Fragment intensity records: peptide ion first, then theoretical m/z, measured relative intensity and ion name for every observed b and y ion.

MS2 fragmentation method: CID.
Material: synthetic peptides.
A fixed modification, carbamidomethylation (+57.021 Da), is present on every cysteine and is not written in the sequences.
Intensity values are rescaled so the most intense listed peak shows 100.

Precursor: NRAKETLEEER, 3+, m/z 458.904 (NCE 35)
562.247 ... 100.0 = y_4 | 453.214 ... 50.0 = y_7^2+ | 433.204 ... 43.0 = y_3 | 675.331 ... 32.0 = y_5 |
470.283 ... 30.0 = b_4 | 304.162 ... 24.0 = y_2 | 600.796 ... 23.0 = b_10^2+ | 175.119 ... 22.0 = y_1 |
599.326 ... 21.0 = b_5 | 342.188 ... 20.0 = b_3 | 776.378 ... 14.0 = y_6 | 407.233 ... 13.0 = b_7^2+ |
536.275 ... 12.0 = b_9^2+ | 271.151 ... 11.0 = b_2 | 300.167 ... 11.0 = b_5^2+ | 471.754 ... 10.0 = b_8^2+ |
350.690 ... 9.0 = b_6^2+ | 338.169 ... 5.0 = y_5^2+ | 700.374 ... 4.0 = b_6 | 388.693 ... 3.0 = y_6^2+ |
552.780 ... 3.0 = y_9^2+ | 517.262 ... 2.0 = y_8^2+ | 813.458 ... 2.0 = b_7 | 905.421 ... 2.0 = y_7 |
235.645 ... 1.0 = b_4^2+

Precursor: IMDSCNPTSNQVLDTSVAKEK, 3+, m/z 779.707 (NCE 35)
1046.994 ... 100.0 = y_19^2+ | 808.928 ... 29.0 = y_15^2+ | 989.481 ... 24.0 = y_18^2+ | 762.436 ... 22.0 = y_7 |
865.950 ... 21.0 = y_16^2+ | 1112.515 ... 13.0 = y_20^2+ | 945.965 ... 12.0 = y_17^2+ | 990.547 ... 11.0 = y_9 |
721.264 ... 7.0 = b_6 | 760.402 ... 4.0 = y_14^2+ | 607.221 ... 3.0 = b_5 | 661.388 ... 3.0 = y_6 |
666.362 ... 3.0 = y_12^2+ | 709.878 ... 3.0 = y_13^2+ | 245.132 ... 2.0 = b_2 | 360.159 ... 2.0 = b_3 |
439.235 ... 2.0 = y_8^2+ | 447.191 ... 2.0 = b_4 | 574.356 ... 2.0 = y_5 | 818.317 ... 2.0 = b_7 |
877.463 ... 2.0 = y_8 | 919.365 ... 2.0 = b_8 | 1006.397 ... 2.0 = b_9 | 381.721 ... 1.0 = y_7^2+ |
404.250 ... 1.0 = y_3 | 609.340 ... 1.0 = y_11^2+ | 1096.004 ... 1.0 = b_20^2+ | 1120.440 ... 1.0 = b_10 |
1248.498 ... 1.0 = b_11 | 1331.717 ... 1.0 = y_12

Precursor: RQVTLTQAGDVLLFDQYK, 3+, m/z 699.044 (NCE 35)
641.859 ... 100.0 = b_12^2+ | 585.317 ... 87.8 = b_11^2+ | 813.414 ... 86.5 = y_6 | 771.936 ... 83.8 = b_14^2+ |
553.262 ... 75.7 = y_4 | 926.498 ... 66.2 = y_7 | 535.783 ... 48.7 = b_10^2+ | 893.478 ... 39.2 = b_16^2+ |
975.010 ... 36.5 = b_17^2+ | 829.449 ... 35.1 = b_15^2+ | 438.235 ... 28.4 = y_3 | 598.367 ... 20.3 = b_5 |
310.176 ... 13.5 = y_2 | 1070.559 ... 13.5 = b_10 | 634.830 ... 10.8 = y_11^2+ | 827.473 ... 10.8 = b_7 |
856.449 ... 10.8 = y_15^2+ | 449.759 ... 9.5 = b_8^2+ | 599.311 ... 8.1 = y_10^2+ | 898.510 ... 8.1 = b_8 |
955.532 ... 8.1 = b_9 | 1025.567 ... 8.1 = y_8 | 1197.615 ... 8.1 = y_10 | 384.235 ... 6.8 = b_3 |
478.270 ... 6.8 = b_9^2+ | 749.383 ... 6.8 = y_13^2+ | 513.287 ... 5.4 = y_8^2+ | 1169.627 ... 5.4 = b_11 |
485.283 ... 4.1 = b_4 | 1140.594 ... 4.1 = y_9 | 1268.652 ... 4.1 = y_11 | 407.211 ... 2.7 = y_6^2+ |
905.983 ... 2.7 = y_16^2+ | 285.167 ... 1.4 = b_2 | 1282.711 ... 1.4 = b_12

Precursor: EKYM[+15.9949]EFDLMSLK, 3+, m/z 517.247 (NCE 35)
706.380 ... 100.0 = y_6 | 478.269 ... 77.1 = y_4 | 591.353 ... 50.8 = y_5 | 347.229 ... 39.4 = y_3 |
480.194 ... 22.9 = b_7^2+ | 427.228 ... 19.7 = y_7^2+ | 296.180 ... 16.4 = y_5^2+ | 353.694 ... 14.8 = y_6^2+ |
853.449 ... 14.8 = y_7 | 646.799 ... 9.8 = y_10^2+ | 422.681 ... 8.2 = b_6^2+ | 491.749 ... 8.2 = y_8^2+ |
260.197 ... 6.6 = y_2 | 645.773 ... 6.6 = b_10^2+ | 702.315 ... 6.6 = b_11^2+ | 239.638 ... 4.9 = y_4^2+ |
536.736 ... 3.3 = b_8^2+ | 565.267 ... 3.3 = y_9^2+ | 697.286 ... 3.3 = b_5 | 284.625 ... 1.6 = b_4^2+ |
421.208 ... 1.6 = b_3 | 602.257 ... 1.6 = b_9^2+

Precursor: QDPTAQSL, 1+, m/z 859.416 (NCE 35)
616.330 ... 100.0 = y_6 | 641.289 ... 69.0 = b_6 | 728.321 ... 31.0 = b_7 | 513.230 ... 26.0 = b_5 |
347.193 ... 6.0 = y_3 | 442.193 ... 3.0 = b_4 | 418.230 ... 2.0 = y_4 | 731.357 ... 2.0 = y_7

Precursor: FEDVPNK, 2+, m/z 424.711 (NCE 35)
572.304 ... 100.0 = y_5 | 277.118 ... 47.0 = b_2 | 358.208 ... 27.0 = y_3 | 392.145 ... 13.0 = b_3 |
491.214 ... 11.0 = b_4 | 701.346 ... 10.0 = y_6 | 457.277 ... 9.0 = y_4 | 702.309 ... 4.0 = b_6 |
261.156 ... 1.0 = y_2

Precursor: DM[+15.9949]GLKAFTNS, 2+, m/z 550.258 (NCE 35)
837.446 ... 100.0 = y_8 | 880.423 ... 91.2 = b_8 | 497.737 ... 82.4 = b_9^2+ | 779.376 ... 76.5 = b_7 |
667.341 ... 67.6 = y_6 | 492.745 ... 52.9 = y_9^2+ | 433.175 ... 47.1 = b_4 | 263.070 ... 44.1 = b_2 |
780.425 ... 32.3 = y_7 | 440.715 ... 29.4 = b_8^2+ | 632.307 ... 29.4 = b_6 | 321.140 ... 26.5 = y_3 |
539.246 ... 26.5 = y_5 | 220.093 ... 23.5 = y_2 | 320.091 ... 23.5 = b_3 | 468.209 ... 23.5 = y_4 |
561.270 ... 23.5 = b_5 | 419.227 ... 14.7 = y_8^2+ | 390.716 ... 8.8 = y_7^2+ | 390.191 ... 5.9 = b_7^2+ |
994.466 ... 5.9 = b_9

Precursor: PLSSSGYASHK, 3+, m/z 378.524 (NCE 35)
462.215 ... 100.0 = y_9^2+ | 442.241 ... 51.0 = y_4 | 518.757 ... 26.0 = y_10^2+ | 371.204 ... 18.0 = y_3 |
529.262 ... 17.0 = b_6 | 303.156 ... 12.0 = y_5^2+ | 331.666 ... 10.0 = y_6^2+ | 494.230 ... 10.0 = b_10^2+ |
211.144 ... 9.0 = b_2 | 221.624 ... 8.0 = y_4^2+ | 418.698 ... 6.0 = y_8^2+ | 605.304 ... 6.0 = y_5 |
692.325 ... 5.0 = b_7 | 147.113 ... 4.0 = y_1 | 472.240 ... 4.0 = b_5 | 662.326 ... 4.0 = y_6 |
284.172 ... 3.0 = y_2 | 749.358 ... 3.0 = y_7 | 298.176 ... 2.0 = b_3 | 836.390 ... 1.0 = y_8